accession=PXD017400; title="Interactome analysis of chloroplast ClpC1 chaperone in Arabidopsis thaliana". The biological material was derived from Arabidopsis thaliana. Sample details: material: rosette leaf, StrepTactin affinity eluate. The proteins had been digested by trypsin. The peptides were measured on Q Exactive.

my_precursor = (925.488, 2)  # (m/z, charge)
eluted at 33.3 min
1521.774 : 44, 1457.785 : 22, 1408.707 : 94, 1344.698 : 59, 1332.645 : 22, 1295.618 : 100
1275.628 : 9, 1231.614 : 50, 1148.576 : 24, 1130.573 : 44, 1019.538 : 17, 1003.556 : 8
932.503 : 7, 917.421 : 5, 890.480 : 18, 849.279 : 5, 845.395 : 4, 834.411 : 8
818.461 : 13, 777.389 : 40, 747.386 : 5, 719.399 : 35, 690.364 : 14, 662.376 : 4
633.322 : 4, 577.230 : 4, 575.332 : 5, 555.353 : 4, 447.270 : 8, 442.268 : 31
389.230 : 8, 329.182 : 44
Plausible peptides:
  NTLLIM(+15.99)T(+27.99)SNVGSSVIEK | 90%
Monoisotopic mass: 1848.9503 Da
Cleavages seen: 10 of 16
Order taken from the database: N1-L3, S13-K17
Peak labels:
b3: 329.18
b4: 442.27
b5: 555.35
y5: 575.33
y6: 662.38
y7: 719.40
y8: 818.46
y9: 932.50
y10: 1019.54
y11-H2O: 1130.57
y11: 1148.58
y12-CH4SO: 1231.61
b12: 1275.63
y12: 1295.62
y13-CH4SO: 1344.70
y13: 1408.71
y14-CH4SO: 1457.79
y14: 1521.77